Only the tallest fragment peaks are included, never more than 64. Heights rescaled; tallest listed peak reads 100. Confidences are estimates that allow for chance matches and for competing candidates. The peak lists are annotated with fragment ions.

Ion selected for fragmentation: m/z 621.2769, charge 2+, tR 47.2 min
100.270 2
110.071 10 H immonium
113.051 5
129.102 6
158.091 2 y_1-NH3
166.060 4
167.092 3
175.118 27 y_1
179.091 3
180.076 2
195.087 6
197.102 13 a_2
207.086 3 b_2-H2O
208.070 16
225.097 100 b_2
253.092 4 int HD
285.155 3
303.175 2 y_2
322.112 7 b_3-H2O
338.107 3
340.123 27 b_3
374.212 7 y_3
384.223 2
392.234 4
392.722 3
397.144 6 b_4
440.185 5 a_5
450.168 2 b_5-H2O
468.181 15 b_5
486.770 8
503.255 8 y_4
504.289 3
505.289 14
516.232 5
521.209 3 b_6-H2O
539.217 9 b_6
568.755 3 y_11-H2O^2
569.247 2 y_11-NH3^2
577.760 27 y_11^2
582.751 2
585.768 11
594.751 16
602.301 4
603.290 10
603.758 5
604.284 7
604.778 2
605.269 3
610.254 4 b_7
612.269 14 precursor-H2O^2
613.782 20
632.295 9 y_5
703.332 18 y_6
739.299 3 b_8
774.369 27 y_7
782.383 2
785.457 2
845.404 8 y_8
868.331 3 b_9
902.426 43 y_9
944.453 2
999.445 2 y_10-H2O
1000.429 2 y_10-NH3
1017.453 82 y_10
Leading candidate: SHDGAAAEEAQR (99%)
Mods: none; Formula: C48H76N18O21; Error: -3.2 ppm; Intensity explained: 73%; Bonds covered: 11 of 11; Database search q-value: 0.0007; Termini: one end was not made by the enzyme; Stretches of unproven order: none

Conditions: Protein digestion was performed with trypsin. Fragment spectra were generated by HCD and measured on Q Exactive.